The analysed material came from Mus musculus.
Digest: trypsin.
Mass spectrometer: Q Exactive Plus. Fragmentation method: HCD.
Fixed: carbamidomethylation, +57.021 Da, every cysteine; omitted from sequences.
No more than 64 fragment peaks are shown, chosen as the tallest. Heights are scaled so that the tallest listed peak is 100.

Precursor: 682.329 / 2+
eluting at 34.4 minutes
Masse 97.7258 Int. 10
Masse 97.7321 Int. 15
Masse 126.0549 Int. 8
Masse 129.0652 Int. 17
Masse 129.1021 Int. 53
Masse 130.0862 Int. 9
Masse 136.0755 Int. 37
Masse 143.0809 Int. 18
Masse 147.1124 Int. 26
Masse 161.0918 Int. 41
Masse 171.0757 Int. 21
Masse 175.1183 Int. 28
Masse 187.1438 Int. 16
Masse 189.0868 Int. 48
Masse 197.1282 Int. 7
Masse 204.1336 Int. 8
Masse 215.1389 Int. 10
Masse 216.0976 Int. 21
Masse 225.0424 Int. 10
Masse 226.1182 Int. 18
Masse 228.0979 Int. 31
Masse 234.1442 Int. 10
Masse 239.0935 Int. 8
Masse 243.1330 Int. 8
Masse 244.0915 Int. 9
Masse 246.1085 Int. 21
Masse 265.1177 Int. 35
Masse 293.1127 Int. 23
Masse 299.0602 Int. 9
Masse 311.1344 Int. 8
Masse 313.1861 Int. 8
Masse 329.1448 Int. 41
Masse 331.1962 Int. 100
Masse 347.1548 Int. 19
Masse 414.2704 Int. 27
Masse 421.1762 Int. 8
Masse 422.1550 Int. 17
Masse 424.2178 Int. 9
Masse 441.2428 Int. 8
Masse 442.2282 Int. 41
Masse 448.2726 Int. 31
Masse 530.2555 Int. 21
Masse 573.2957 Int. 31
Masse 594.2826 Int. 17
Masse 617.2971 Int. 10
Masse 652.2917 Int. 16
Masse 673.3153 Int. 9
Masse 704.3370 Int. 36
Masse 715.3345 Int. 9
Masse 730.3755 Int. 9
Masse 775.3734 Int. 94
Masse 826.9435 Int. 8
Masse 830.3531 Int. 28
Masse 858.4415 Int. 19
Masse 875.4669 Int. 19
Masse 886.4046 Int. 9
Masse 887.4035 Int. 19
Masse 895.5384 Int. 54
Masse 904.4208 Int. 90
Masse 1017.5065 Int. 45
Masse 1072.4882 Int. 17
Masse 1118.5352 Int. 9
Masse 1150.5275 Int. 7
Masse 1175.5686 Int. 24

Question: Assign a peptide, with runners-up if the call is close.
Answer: TSGTLEAMNQPSK
Match confidence: very strong, 99%

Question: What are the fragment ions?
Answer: 129.1021 y1-H2O; 130.0862 y1-NH3; 147.1124 y1; 161.0918 a2; 171.0757 b2-H2O; 187.1438 TL-CO internal; 189.0868 b2; 197.1282 TL-H2O internal; 215.1389 TL internal; 226.1182 QP internal; 228.0979 b3-H2O; 234.1442 y2; 243.1330 LE internal; 246.1085 b3; 313.1861 y3-H2O; 329.1448 b4-H2O; 331.1962 y3; 347.1548 b4; 441.2428 y4-H2O; 442.2282 b5-H2O; 573.2957 y5; 704.3370 y6; 775.3734 y7; 886.4046 y8-H2O; 904.4208 y8; 1017.5065 y9; 1175.5686 y11

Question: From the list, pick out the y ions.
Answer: y1, y2, y3, y5, y6, y7, y8, y9 and y11.

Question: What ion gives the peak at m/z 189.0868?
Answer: At m/z 189.0868: b2, corresponding to the first 2 residues (TS), charge 1+.